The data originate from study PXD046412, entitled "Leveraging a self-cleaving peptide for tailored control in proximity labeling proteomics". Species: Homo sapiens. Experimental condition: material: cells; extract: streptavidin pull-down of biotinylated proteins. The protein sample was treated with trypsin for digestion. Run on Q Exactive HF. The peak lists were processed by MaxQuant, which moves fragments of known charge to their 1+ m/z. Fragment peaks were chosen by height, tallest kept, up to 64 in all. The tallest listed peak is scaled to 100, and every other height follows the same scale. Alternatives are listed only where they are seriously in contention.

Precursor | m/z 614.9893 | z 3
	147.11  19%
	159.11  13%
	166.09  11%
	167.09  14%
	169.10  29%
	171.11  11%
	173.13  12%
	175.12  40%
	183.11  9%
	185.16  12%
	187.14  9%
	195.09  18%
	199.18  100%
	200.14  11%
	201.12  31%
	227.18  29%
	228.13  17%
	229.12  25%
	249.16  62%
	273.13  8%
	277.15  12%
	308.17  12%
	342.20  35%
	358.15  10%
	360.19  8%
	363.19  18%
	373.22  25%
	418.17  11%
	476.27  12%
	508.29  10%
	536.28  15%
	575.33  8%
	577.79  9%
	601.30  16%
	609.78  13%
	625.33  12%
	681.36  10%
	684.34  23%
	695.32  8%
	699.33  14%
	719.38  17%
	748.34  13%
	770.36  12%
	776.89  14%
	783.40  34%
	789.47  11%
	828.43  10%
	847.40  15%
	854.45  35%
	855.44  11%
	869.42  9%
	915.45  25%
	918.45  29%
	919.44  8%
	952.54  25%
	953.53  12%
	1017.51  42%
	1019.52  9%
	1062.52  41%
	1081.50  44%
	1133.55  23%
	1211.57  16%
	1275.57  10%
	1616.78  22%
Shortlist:
  ILDLLGHYAVM[Oxidation]NNPTR - 0.99
Molecular formula: C81H131N23O24S
Precursor error: +0.1 ppm
Matched intensity: 45%
Backbone bonds with an ion: 11 of 15
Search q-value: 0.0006
Protein: Interleukin enhancer-binding factor 2 (ILF2, Q12905)
Protein positions: 244-259
Organism: Homo sapiens
Peptide ends: one end was not made by the enzyme
Annotated peaks:
	147.11  19% = n/a
	159.11  13% = n/a
	166.09  11% = n/a
	167.09  14% = n/a
	169.10  29% = n/a
	171.11  11% = n/a
	173.13  12% = n/a
	175.12  40% = y1+
	183.11  9% = n/a
	185.16  12% = n/a
	187.14  9% = n/a
	195.09  18% = n/a
	199.18  100% = a2+
	200.14  11% = n/a
	201.12  31% = n/a
	227.18  29% = b2+
	228.13  17% = n/a
	229.12  25% = n/a
	249.16  62% = n/a
	273.13  8% = n/a
	277.15  12% = n/a
	308.17  12% = int. LGH
	342.20  35% = b3+
	358.15  10% = int. GHY
	360.19  8% = n/a
	363.19  18% = n/a
	373.22  25% = y3+
	418.17  11% = n/a
	476.27  12% = n/a
	508.29  10% = n/a
	536.28  15% = n/a
	575.33  8% = n/a
	577.79  9% = y10-CH4SO++
	601.30  16% = y5+
	609.78  13% = y10++
	625.33  12% = n/a
	681.36  10% = n/a
	684.34  23% = y6-CH4SO+
	695.32  8% = n/a
	699.33  14% = n/a
	719.38  17% = n/a
	748.34  13% = y6+
	770.36  12% = n/a
	776.89  14% = n/a
	783.40  34% = y7-CH4SO+
	789.47  11% = n/a
	828.43  10% = n/a
	847.40  15% = y7+
	854.45  35% = y8-CH4SO+
	855.44  11% = n/a
	869.42  9% = n/a
	915.45  25% = n/a
	918.45  29% = y8+
	919.44  8% = n/a
	952.54  25% = n/a
	953.53  12% = n/a
	1017.51  42% = y9-CH4SO+
	1019.52  9% = n/a
	1062.52  41% = n/a
	1081.50  44% = y9+
	1133.55  23% = n/a
	1211.57  16% = n/a
	1275.57  10% = y11+
	1616.78  22% = y14+